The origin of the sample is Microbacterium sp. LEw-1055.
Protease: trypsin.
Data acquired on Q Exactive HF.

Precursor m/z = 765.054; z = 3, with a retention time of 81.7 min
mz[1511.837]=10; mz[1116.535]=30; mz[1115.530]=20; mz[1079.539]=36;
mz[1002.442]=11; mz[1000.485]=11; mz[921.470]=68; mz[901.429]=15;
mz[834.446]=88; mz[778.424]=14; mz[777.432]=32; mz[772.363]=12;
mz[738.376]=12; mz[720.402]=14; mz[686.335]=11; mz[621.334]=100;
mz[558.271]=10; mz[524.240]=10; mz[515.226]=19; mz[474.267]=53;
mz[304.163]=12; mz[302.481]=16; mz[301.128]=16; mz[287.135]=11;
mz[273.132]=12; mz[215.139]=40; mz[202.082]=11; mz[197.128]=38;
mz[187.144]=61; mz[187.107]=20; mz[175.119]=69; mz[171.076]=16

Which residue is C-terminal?
R = arginine.

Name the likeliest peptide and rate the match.
LTESGIHYVDVGTSGGVFGLER
Posterior probability: 0.99

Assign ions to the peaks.
175.119: y(1); 187.144: a(2); 197.128: b(2)-H2O; 202.082: internal SGG; 215.139: b(2); 273.132: internal HY-CO; 287.135: y(2)-NH3; 301.128: internal HY; 304.163: y(2); 474.267: y(4); 515.226: internal HYVD; 558.271: b(10)(2+); 621.334: y(5); 720.402: y(6); 738.376: b(7); 777.432: y(7); 834.446: y(8); 901.429: b(8); 921.470: y(9); 1079.539: y(11); 1115.530: b(10)

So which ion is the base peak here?
m/z 621.334 is identified as y(5), representing the last 5 residues (FGLER), charge 1+.

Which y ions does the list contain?
y1, y2, y4, y5, y6, y7, y8, y9 and y11.

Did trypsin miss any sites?
None were missed.

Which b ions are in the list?
b2, b7, b8 and b10.